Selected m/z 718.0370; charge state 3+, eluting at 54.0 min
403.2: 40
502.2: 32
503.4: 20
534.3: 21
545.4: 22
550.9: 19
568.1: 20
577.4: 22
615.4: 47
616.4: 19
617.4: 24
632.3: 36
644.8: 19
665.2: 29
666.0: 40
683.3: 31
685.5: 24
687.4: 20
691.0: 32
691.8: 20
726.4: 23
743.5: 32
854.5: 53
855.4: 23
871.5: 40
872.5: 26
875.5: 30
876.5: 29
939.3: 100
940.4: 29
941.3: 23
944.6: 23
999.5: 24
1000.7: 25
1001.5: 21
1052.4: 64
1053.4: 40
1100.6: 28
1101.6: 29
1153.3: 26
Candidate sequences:
#1 LR(+6.02)EEM(+15.99)EEITQQQLVHDK(+4.03)	99%
Modifications: a heavy SILAC label on R2, oxidation on M5 and a SILAC label on K17
Calculated monoisotopic mass: 2151.0875 Da
Precursor error: +0.8 ppm
Share of listed intensity explained: 55%
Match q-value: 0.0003
Source protein: Serine/threonine-protein kinase mTOR (MTOR, P42345)
Residues: 282-298
Protein's organism: Homo sapiens
Neutral mass: 2151.089 Da
Ions assigned: y3 403.2 | y4 502.2 | b4 534.3 | y9++ 550.9 | b9++ 577.4 | y5 615.4 | y5 13C 616.4 | b10-H2O++ 632.3 | y6-NH3 726.4 | y6 743.5 | y7 871.5 | y7 13C 872.5 | b14++ 875.5 | b7 or y15++ 939.3 | y8 999.5 | b8 1052.4 | b8 13C 1053.4 | y9 1100.6 | b9 1153.3

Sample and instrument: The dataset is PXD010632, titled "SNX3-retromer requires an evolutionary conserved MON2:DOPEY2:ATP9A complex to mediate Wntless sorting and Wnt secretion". Sample from Homo sapiens. The study identifies interaction partners of the retromer-associated sorting nexin SNX3 in human cells to understand how SNX3-retromer sorts the Wnt chaperone Wntless. GFP, GFP-SNX3 and GFP-SNX12 expressing RPE-1 cells were SILAC-labelled, immunoisolated with GFP traps, pooled and analysed together in one multiplexed LC-MS/MS dataset. Sample conditions: strain: RPE-1; material: cell lysate; extract: GFP nanotrap immunoprecipitation; silac channels: GFP (light), GFP-SNX3 (medium), GFP-SNX12 (heavy). The protease used was trypsin. The mass spectrometer used was LTQ Orbitrap Velos, with CID as the fragmentation method. The fragment scans are low resolution (about ±0.5 m/z).